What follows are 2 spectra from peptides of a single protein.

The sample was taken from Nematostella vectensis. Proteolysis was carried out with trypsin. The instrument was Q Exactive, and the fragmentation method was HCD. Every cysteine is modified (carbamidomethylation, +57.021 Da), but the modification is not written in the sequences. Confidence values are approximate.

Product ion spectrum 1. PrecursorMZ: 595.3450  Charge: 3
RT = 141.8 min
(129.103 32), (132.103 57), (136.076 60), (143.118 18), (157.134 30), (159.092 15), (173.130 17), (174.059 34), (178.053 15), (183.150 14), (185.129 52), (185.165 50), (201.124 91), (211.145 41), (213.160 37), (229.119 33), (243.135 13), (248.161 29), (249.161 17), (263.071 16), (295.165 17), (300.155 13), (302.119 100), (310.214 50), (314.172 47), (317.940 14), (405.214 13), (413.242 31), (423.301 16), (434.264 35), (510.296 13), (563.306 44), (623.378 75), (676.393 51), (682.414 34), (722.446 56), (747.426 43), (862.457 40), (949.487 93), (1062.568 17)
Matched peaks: [(949.487, "y9"), (201.124, "internal-IS"), (623.378, "b6"), (722.446, "b7"), (185.129, "b2"), (676.393, "y6"), (185.165, "internal-LV-CO"), (310.214, "internal-VPL"), (314.172, "b3"), (563.306, "y5"), (747.426, "y7"), (211.145, "internal-PL"), (862.457, "y8"), (213.160, "internal-LV"), (434.264, "y4"), (229.119, "internal-EV"), (129.103, "y1-H2O"), (413.242, "b4"), (157.134, "a2"), (248.161, "y2"), (173.130, "internal-IS-CO"), (1062.568, "y10"), (423.301, "internal-PLVI"), (183.150, "internal-PL-CO"), (300.155, "internal-AEV"), (510.296, "b5"), (243.135, "internal-IE")]
Possible sequences:
- IAEVPLVISDAIESVTK (99%)

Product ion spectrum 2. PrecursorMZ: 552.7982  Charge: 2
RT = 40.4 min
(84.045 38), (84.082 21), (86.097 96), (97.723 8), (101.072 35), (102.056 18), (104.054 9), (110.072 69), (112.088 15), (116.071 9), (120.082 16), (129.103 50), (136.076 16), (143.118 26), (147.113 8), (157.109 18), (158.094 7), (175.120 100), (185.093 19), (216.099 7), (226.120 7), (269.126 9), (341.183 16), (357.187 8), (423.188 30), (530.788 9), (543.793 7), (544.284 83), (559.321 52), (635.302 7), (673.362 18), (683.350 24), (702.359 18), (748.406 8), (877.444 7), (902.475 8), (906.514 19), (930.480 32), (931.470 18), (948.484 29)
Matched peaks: [(175.120, "y1"), (86.097, "immonium L/I"), (544.284, "parent-NH3^2+"), (84.045, "immonium E-H2O"), (930.480, "b8"), (948.484, "y8"), (102.056, "immonium E"), (157.109, "y1-H2O"), (931.470, "y8-NH3"), (702.359, "b6"), (112.088, "immonium R-NH3"), (104.054, "immonium M"), (357.187, "b3"), (902.475, "a8"), (748.406, "y6"), (543.793, "parent-H2O^2+"), (158.094, "y1-NH3"), (877.444, "y7")]
Possible sequences:
- RAEMLTVER (99%)

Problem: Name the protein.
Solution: Large ribosomal subunit protein uL4 C-terminal domain-containing protein (NEMVEDRAFT_v1g237610, A7SZ61).

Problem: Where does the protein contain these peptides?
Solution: IAEVPLVISDAIESVTK (145-161), RAEMLTVER (335-343).

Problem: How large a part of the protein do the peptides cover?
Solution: covered=26; length=358 residues; coverage=7%